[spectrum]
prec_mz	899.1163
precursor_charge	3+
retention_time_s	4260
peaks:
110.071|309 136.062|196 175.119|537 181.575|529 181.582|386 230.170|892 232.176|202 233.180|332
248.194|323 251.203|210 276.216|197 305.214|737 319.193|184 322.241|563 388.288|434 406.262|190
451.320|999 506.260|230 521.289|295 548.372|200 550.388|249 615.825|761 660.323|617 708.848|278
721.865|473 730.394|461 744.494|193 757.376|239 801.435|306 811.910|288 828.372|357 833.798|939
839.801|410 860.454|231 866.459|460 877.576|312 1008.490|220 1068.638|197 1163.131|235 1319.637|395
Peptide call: [+304.2071]-AK[+304.2071]S[+79.9663]PT[+79.9663]PDGSERIGLEVDR
Confidence in the match: probable
Chemical formula: C96[13C]14H187N27[15N]4O42P2
Monoisotopic mass: 2694.3276 Da
Precursor mass error: -0.2 ppm
Share of listed intensity explained: 25%
Bonds covered: 4 of 17
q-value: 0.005
Protein match: YTH domain-containing protein 1 (Ythdc1, E9Q5K9)
Position in protein: 144-161
Measured neutral mass: 2694.327 Da
Order taken from the database: A1-T5, P6-D7, G8-R11, I12-D17
Annotation: 175.12: y1; 305.21: intact tag; 615.83: y11²⁺; 721.87: y13²⁺; 801.44: y7; 811.91: y15-H3PO4²⁺; 866.46: p-H3PO4³⁺; 877.58: b3-H3PO4

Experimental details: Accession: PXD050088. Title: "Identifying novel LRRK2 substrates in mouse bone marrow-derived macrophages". Derived from Mus musculus. Sample conditions: material: bone marrow-derived macrophages. Peptides were generated by digestion with trypsin. Acquired on Orbitrap Eclipse with HCD.